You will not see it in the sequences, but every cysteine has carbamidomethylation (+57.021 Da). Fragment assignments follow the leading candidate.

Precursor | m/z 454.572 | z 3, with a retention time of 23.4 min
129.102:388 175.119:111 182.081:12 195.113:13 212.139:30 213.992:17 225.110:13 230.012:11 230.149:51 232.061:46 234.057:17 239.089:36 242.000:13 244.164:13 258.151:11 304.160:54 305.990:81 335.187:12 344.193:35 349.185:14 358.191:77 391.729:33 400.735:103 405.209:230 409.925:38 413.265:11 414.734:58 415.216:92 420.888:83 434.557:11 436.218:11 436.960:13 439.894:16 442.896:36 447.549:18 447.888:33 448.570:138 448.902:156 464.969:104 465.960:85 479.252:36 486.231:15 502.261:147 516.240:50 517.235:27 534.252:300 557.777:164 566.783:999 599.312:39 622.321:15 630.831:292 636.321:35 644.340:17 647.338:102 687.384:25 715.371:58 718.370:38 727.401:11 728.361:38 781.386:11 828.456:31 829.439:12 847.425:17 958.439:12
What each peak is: 175.119 y1, 304.160 y2, 405.209 y3, 534.252 y4, 647.338 y5, 718.370 y6, 847.425 y7, 502.261 y8++, 566.783 y9++, 630.831 y10++, 420.888 y10+++, 230.149 b2, 258.151 b4++, 644.340 b5, 715.371 b6, 358.191 b6++, 828.456 b7, 414.734 b7++, 479.252 b8++, 516.240 y4-H2O, 557.777 y9-H2O++, 622.321 y10-NH3++, 212.139 b2-H2O, 349.185 b6-H2O++, 448.570 precursor-H2O+++, 448.902 precursor-NH3+++, 415.216 int. ALET, 486.231 int. EREA
Best match: TKEREALETER (prob. 0.99)
Intensity explained: 70%
Species: Homo sapiens

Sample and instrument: Sample: Homo sapiens. Proteins were proteolysed with trypsin. The peptide ions were fragmented by HCD.